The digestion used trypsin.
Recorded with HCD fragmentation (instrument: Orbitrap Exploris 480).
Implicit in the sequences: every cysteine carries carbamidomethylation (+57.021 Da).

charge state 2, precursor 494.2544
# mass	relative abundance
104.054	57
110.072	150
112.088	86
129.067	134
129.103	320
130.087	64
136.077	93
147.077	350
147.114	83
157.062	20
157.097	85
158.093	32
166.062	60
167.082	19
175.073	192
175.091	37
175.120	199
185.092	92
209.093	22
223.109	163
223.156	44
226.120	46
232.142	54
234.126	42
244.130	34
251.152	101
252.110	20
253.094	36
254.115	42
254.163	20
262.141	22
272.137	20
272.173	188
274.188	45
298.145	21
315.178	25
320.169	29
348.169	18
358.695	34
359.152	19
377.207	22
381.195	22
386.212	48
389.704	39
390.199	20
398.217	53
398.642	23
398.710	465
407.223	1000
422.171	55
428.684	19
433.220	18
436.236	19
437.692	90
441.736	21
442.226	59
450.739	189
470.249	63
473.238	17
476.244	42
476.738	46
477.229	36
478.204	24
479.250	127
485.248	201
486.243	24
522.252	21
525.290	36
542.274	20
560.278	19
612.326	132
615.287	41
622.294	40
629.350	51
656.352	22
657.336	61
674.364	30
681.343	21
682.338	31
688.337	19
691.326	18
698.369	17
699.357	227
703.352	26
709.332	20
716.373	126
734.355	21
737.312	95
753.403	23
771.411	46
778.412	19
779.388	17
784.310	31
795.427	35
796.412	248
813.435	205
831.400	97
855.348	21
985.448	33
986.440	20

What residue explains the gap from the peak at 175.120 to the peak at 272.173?
With a residue mass of 97.053, proline (P) matches the gap of 97.053.

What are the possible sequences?
SSPSSNRPR [99%]

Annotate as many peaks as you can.
R-NH3 immonium (112.09) | a2 (147.08) | b2-H2O (157.06) | int SP-CO (157.10) | y1-NH3 (158.09) | int SP-H2O (167.08) | b2 (175.07) | y1 (175.12) | int SP (185.09) | a3 (244.13) | b3-H2O (254.12) | y2-H2O (254.16) | y2 (272.17) | y5++ (315.18) | y6++ (358.70) | y7-H2O++ (398.22) | y7-NH3++ (398.71) | y7++ (407.22) | y8-H2O++ (441.74) | y8-NH3++ (442.23) | y8++ (450.74) | precursor-H2O++ (485.25) | y4-NH3 (525.29) | int PSSNR (542.27) | y5-NH3 (612.33) | y5 (629.35) | y6-H2O (698.37) | y6-NH3 (699.36) | y7-H2O (795.43) | y7-NH3 (796.41) | y7 (813.44)

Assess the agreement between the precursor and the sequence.
We calculate m/z 494.2520, so the error is +4.9 ppm.

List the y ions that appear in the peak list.
y1, y2, y5, y6, y7 and y8.